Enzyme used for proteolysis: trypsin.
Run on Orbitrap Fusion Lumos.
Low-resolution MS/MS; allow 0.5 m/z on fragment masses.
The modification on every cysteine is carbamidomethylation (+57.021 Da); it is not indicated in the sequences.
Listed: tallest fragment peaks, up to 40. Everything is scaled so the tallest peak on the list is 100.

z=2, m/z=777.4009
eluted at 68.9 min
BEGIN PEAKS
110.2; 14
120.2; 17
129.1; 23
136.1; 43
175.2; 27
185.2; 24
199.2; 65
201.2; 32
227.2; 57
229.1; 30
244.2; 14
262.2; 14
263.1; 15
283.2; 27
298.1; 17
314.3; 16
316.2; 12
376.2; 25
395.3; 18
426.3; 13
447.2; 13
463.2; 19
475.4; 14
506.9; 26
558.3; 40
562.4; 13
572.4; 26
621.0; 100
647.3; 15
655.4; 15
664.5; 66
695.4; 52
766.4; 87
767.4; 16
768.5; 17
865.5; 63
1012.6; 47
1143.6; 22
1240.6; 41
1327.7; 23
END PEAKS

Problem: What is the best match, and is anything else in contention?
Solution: ILSPMFVAHYYGR
ID confidence: very strong, 99%

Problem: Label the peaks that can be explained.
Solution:
imm(H)	110.2
imm(F)	120.2
imm(Y)	136.1
y1	175.2
a2	199.2
b2	227.2
b3	314.3
y3	395.3
y8^2	506.9
y4	558.3
y9^2	572.4
y10^2	621.0
y11-H2O^2	655.4
y11^2	664.5
y5	695.4
y6	766.4
y6 iso1	767.4
p-H2O^2	768.5
y7	865.5
y8	1012.6
y9	1143.6
y10	1240.6
y11	1327.7

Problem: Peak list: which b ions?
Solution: b2 and b3.

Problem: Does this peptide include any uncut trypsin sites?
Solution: Zero missed sites.

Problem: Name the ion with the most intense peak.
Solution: At m/z 621.0 the ion is y10^2, which denotes the last 10 residues (PMFVAHYYGR), charge 2+.